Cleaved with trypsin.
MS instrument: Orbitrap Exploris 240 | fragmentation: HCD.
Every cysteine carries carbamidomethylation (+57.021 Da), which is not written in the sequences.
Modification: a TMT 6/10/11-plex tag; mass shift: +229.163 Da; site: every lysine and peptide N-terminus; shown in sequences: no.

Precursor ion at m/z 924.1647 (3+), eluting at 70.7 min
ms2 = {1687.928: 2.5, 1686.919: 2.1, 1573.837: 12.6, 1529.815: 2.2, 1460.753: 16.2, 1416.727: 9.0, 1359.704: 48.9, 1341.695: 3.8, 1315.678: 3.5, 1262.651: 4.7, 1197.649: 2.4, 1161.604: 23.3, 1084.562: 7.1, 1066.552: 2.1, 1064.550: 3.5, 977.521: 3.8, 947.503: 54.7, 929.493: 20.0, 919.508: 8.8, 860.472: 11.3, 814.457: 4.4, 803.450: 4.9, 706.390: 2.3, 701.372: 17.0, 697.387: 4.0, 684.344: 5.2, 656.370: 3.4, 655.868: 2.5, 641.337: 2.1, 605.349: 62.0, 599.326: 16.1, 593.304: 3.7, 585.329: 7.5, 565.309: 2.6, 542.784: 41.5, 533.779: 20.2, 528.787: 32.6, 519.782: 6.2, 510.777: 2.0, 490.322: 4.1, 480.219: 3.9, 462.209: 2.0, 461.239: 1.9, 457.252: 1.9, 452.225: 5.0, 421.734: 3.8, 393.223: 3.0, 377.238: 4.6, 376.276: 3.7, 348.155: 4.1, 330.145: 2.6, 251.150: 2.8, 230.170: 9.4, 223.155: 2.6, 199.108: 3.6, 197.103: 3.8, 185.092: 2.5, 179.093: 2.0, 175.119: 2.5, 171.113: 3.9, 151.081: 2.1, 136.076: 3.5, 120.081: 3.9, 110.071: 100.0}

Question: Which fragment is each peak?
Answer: 175.119 is y1, 457.252 is y5, 701.372 is y7, 814.457 is y8, 977.521 is y9, 1064.550 is y10, 1161.604 is y11, 1262.651 is y12, 1359.704 is y13, 1460.753 is y14, 1573.837 is y15, 1686.919 is y16, 377.238 is b1, 490.322 is b2, 605.349 is b3, 803.450 is b5, 860.472 is b6, 947.503 is b7, 1084.562 is b8, 542.784 is b8++, 1197.649 is b9, 599.326 is b9++, 655.868 is b10++, 706.390 is b11++, 684.344 is y7-NH3, 1341.695 is y13-H2O, 929.493 is b7-H2O, 1066.552 is b8-H2O, 533.779 is b8-H2O++, 697.387 is b11-H2O++, 919.508 is a7, 171.113 is PT-CO internal, 185.092 is PS internal, 199.108 is PT internal, 223.155 is HL-CO internal, 251.150 is HL internal, 330.145 is PSY-H2O internal, 348.155 is PSY internal, 461.239 is PSYL internal, 480.219 is PTGSH internal, 593.304 is PTGSHL internal, 110.071 is immonium H, 120.081 is immonium F, 136.076 is immonium Y, 230.170 is tag ion, 656.370 is b10++ isotope, 1687.928 is y16 isotope

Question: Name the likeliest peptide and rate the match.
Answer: FLDPTGSHLITPTPSYLPFGAGPR (prob. 0.99)